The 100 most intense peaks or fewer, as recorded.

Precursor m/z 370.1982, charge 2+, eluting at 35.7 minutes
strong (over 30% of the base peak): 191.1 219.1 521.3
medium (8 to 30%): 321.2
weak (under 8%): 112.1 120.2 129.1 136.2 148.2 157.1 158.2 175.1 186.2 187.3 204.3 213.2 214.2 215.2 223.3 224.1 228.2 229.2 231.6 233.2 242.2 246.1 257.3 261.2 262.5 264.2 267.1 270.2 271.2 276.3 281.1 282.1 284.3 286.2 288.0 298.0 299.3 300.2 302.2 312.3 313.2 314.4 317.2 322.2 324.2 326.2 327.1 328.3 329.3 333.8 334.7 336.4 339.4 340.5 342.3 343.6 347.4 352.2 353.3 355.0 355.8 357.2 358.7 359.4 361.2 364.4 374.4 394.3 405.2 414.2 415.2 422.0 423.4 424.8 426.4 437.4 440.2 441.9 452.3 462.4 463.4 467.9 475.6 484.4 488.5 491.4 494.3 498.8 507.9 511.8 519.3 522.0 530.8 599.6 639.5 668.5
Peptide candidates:
* AFFGAAR | 0.99
Modified residues: none; Elemental formula: C35H50N10O8; Theoretical neutral mass: 738.3813 Da; Error: +0.7 ppm
Fragment ions:
317.2: y3
521.3: y5
261.2: y5^2+
334.7: y6^2+
219.1: b2
423.4: b4
191.1: a2
361.2: prec-H2O^2+
120.2: F immonium

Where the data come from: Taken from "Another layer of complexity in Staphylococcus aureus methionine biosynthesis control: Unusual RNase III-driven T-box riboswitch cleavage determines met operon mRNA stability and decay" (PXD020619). The sample analysed here came from Staphylococcus aureus subsp. aureus str. Newman. The study examines how a T-box riboswitch and RNase III/RNase J-mediated RNA decay control the methionine biosynthesis operon metICFE-mdh in Staphylococcus aureus. For proteomics, bacteria grown in chemically defined medium without methionine were given methionine and sampled over time, both for label-free protein quantification and for protein half-life determination by a SILAC-style heavy/light arginine and lysine medium switch. Conditions of this sample: strain: Newman; material: cells; medium: chemically defined medium without methionine; treatment: methionine addition after methionine deprivation; dose: 10 mM methionine; time: 60 min after methionine addition; method: Orbitrap Elite, label-free. Proteins were subjected to digestion with trypsin. Note that fragmentation was by CID. Fragment masses are of low resolution, good to about 0.5 m/z.